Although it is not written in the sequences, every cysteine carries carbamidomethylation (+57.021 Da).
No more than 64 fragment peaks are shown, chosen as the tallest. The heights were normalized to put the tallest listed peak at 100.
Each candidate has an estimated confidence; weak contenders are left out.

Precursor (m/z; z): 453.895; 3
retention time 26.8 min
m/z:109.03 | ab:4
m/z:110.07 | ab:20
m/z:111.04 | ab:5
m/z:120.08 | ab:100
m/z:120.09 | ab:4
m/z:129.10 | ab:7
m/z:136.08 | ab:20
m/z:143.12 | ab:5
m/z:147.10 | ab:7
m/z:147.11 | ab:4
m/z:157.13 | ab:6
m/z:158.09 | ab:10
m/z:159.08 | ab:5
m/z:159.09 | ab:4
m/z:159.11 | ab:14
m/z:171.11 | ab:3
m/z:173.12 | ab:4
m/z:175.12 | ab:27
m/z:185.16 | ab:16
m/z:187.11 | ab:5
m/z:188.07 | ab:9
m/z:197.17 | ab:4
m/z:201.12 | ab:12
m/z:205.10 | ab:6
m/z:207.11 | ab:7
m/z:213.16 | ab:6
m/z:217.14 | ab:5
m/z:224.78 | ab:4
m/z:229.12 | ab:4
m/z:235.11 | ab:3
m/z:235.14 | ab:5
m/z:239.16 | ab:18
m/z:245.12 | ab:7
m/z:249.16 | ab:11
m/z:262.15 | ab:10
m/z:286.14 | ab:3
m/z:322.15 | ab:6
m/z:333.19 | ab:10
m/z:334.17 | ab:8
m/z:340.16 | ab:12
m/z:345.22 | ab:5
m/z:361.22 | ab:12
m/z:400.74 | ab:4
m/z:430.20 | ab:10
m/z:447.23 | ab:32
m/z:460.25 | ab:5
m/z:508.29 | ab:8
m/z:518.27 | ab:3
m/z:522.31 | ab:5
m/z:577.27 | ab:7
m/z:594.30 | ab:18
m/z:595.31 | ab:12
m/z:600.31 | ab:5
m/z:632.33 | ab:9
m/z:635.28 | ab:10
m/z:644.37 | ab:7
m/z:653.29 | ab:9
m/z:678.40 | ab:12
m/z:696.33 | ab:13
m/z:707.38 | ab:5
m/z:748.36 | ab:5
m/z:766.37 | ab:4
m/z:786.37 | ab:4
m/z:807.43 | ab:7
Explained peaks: imm H (110.07); imm F (120.08); y1-NH3+ (158.09); int(AS) (159.08); y1+ (175.12); y2-NH3+ (245.12); y2+ (262.15); b3-H2O+ (322.15); y3+ (333.19); b3+ (340.16); y4-NH3+ (430.20); y4+ (447.23); y5-NH3+ (577.27); y5+ (594.30); b6-H2O+ (635.28); b6+ (653.29); y6+ (707.38); b7-H2O+ (748.36); b7+ (766.37)
Potential peptides:
  TTHPDTLFNASR, probability 0.99
PTMs: none; Formula: C58H90N18O20; Matched intensity: 49%; From protein: Intraflagellar transport protein 122 homolog (IFT122, H9CTG6); Position in protein: 919-930; Observed mass: 1358.663 Da

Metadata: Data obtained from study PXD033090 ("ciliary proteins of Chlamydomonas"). Source species: Chlamydomonas reinhardtii. Conditions of this sample: strain: 21gr (CC-1690, mt+); genotype: wild type; material: cilia. Proteolytic enzyme: trypsin. MS2 spectra: HCD, acquired on Q Exactive HF.